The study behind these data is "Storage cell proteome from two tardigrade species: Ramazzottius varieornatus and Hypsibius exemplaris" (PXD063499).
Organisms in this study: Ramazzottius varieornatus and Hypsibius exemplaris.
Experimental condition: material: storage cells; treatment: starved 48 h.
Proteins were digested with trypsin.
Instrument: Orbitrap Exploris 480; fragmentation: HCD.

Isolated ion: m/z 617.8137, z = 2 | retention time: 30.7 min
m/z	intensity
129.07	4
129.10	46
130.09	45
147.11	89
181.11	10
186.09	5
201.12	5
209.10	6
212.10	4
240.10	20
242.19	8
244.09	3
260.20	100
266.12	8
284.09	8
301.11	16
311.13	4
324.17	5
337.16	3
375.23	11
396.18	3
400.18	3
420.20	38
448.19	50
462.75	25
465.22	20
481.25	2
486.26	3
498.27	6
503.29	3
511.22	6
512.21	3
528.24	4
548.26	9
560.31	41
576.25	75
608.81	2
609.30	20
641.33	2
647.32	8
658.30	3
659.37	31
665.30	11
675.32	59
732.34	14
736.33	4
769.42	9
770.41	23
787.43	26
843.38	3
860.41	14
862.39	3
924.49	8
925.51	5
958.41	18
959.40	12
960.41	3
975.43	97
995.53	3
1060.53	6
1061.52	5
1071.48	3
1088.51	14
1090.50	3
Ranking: {"[Gln->pyro-Glu]-QQAHQVGQDIK": "99%"}
Modifications: cyclisation to pyroglutamate on the N-terminus; Monoisotopic mass: 1233.6102 Da; Explained intensity: 92%; Cleavages seen: 9 of 10; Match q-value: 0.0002; Protein match: LEA5 (RvY_18026-1, A0A1D1W653); Residues: 114-124; Species: Ramazzottius varieornatus
Assignments:
129.07	4	unassigned
129.10	46	y1-H2O
130.09	45	y1-NH3
147.11	89	y1
181.11	10	int. AH-CO
186.09	5	int. GQ
201.12	5	unassigned
209.10	6	int. AH
212.10	4	a2
240.10	20	b2
242.19	8	y2-H2O
244.09	3	int. QD
260.20	100	y2
266.12	8	int. HQ
284.09	8	unassigned
301.11	16	int. GQD
311.13	4	b3
324.17	5	unassigned
337.16	3	int. QAH
375.23	11	y3
396.18	3	unassigned
400.18	3	int. VGQD
420.20	38	a4
448.19	50	b4
462.75	25	y8++
465.22	20	int. QAHQ
481.25	2	unassigned
486.26	3	y4-NH3
498.27	6	y9++
503.29	3	y4
511.22	6	unassigned
512.21	3	unassigned
528.24	4	unassigned
548.26	9	a5
560.31	41	y5
576.25	75	b5
608.81	2	parent-H2O++
609.30	20	parent-NH3++
641.33	2	unassigned
647.32	8	a6
658.30	3	b6-NH3
659.37	31	y6
665.30	11	unassigned
675.32	59	b6
732.34	14	b7
736.33	4	unassigned
769.42	9	y7-H2O
770.41	23	y7-NH3
787.43	26	y7
843.38	3	b8-NH3
860.41	14	b8
862.39	3	unassigned
924.49	8	y8
925.51	5	unassigned
958.41	18	b9-NH3
959.40	12	unassigned
960.41	3	unassigned
975.43	97	b9
995.53	3	y9
1060.53	6	unassigned
1061.52	5	unassigned
1071.48	3	b10-NH3
1088.51	14	b10
1090.50	3	unassigned